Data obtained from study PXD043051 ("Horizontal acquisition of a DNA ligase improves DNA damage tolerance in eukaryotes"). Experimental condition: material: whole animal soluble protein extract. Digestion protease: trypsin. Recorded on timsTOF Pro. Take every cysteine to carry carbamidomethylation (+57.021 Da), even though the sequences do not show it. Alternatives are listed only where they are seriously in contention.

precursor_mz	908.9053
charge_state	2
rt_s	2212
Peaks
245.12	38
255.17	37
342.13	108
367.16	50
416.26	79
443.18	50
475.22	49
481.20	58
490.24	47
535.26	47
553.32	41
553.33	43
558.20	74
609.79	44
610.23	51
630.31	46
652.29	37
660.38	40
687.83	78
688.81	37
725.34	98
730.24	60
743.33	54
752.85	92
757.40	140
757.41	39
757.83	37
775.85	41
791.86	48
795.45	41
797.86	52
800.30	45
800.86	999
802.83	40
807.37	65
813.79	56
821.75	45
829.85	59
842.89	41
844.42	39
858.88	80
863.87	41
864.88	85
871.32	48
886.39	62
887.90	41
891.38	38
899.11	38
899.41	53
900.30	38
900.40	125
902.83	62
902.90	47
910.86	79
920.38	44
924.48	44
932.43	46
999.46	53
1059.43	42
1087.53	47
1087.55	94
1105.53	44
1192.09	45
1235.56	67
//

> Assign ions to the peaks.
342.13 → int DPE
416.26 → y4
443.18 → b4
553.32 → y5
558.20 → b5
630.31 → y11^2
730.24 → b7
743.33 → y13-H2O^2
791.86 → y14-H2O^2
795.45 → y7
800.86 → y14^2
900.40 → precursor-NH3^2
924.48 → y8
1087.55 → y9

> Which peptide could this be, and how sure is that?
TDPEN[Deamidated]GDYELEHGAIR, probability 99%

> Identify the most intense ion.
The annotation at m/z 800.86 is y14^2, which stands for the last 14 residues (PENGDYELEHGAIR), charge 2+.